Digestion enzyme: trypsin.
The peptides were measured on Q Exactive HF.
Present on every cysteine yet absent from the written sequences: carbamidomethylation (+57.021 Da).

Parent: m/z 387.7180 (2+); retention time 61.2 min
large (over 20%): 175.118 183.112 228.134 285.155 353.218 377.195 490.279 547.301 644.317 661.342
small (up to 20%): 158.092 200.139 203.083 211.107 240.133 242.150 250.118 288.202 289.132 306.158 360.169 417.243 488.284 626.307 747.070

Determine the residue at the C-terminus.
Arginine, R.

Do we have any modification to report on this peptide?
None to report.

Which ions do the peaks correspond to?
175.12,y1
306.16,y2
377.20,y3
490.28,y4
547.30,y5
661.34,y6
228.13,b2
285.16,b3
158.09,y1-NH3
289.13,y2-NH3
360.17,y3-NH3
644.32,y6-NH3
211.11,b2-NH3
200.14,a2
203.08,int(AM)
242.15,int(GIA)

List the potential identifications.
LNGIAMR (confidence 99%)